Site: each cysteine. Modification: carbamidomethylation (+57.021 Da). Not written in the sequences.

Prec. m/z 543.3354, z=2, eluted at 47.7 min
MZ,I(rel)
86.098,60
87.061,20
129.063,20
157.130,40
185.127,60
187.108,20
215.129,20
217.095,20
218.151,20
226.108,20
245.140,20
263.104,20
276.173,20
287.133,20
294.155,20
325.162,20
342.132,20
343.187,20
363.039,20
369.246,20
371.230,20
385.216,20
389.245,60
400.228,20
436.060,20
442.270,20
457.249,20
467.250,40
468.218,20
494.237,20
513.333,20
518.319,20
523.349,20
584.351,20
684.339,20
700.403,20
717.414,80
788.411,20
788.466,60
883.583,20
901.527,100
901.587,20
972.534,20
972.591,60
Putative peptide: IALASQLLEK
Certainty: less likely
Next best: IALASQILEK (less likely); IAIASQLLEK (less likely)
Observed mass: 1084.656 Da
Assigned peaks for the first candidate: y8 901.527, y6 717.414, imm L/I 86.098, b2 185.127, y3 389.245, y7 788.466, y9 972.591, b4 369.246, y3-H2O 371.230, y8-H2O++ 442.270, b6 584.351, y6-NH3 700.403

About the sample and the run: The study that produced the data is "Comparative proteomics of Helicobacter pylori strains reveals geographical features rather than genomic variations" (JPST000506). Sample conditions: organism: Helicobacter pylori. The sample was digested using trypsin.